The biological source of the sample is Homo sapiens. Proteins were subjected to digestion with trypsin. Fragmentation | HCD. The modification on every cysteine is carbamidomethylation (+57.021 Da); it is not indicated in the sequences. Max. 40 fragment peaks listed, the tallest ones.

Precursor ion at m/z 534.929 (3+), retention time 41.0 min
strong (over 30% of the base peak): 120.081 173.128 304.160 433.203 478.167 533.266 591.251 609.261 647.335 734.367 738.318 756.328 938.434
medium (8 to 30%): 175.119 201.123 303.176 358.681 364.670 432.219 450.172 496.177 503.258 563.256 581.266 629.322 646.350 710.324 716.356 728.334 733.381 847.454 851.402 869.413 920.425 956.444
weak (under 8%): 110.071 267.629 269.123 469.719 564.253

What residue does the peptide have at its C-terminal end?
Arginine, i.e. R.

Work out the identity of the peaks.
imm. H (110.07), imm. F (120.08), internal LS-CO (173.13), y1 (175.12), internal LS (201.12), y4++ (267.63), y2 (304.16), y6-H2O++ (358.68), y3 (433.20), b8-H2O++ (469.72), b4-H2O (478.17), b4 (496.18), a5 (581.27), b5-H2O (591.25), b5 (609.26), y5-H2O (629.32), y5 (647.34), y6-H2O (716.36), a6 (728.33), y6 (734.37), b6-H2O (738.32), b6 (756.33), y7 (847.45), b7-H2O (851.40), b7 (869.41), b8-H2O (938.43), b8 (956.44)

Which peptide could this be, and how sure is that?
ENDHLFLSLTEQ(deam)R [0.99]

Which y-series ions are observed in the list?
y1, y2, y3, y4, y5, y6 and y7.

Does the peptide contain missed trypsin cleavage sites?
No.